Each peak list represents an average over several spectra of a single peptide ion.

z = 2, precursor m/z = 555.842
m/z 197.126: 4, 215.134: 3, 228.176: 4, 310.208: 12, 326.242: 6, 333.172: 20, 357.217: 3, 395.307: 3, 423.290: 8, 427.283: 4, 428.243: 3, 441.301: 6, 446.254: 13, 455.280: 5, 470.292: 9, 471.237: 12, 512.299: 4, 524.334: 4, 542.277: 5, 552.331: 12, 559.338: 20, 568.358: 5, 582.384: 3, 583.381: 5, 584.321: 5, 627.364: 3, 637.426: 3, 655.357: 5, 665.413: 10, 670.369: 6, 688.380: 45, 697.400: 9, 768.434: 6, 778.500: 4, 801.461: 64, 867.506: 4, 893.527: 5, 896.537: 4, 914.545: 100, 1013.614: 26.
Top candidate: PVLIELIDAK
How sure: 99%
Modifications: none
Molecular formula: C52H91N11O15
Monoisotopic mass: 1109.6696 Da
Share of listed intensity explained: 82%
Bonds covered: 8 of 9
Peaks accounted for: 197.126 [b2] | 310.208 [b3] | 326.242 [internal VLI] | 333.172 [y3] | 423.290 [b4] | 428.243 [y4-H2O] | 446.254 [y4] | 455.280 [internal VLIE] | 471.237 [internal ELID] | 524.334 [a5] | 552.331 [b5] | 559.338 [y5] | 637.426 [a6] | 665.413 [b6] | 670.369 [y6-H2O] | 688.380 [y6] | 778.500 [b7] | 801.461 [y7] | 893.527 [b8] | 896.537 [y8-H2O] | 914.545 [y8] | 1013.614 [y9]

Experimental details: Biological source: Zea mays. Fragmentation method: CID.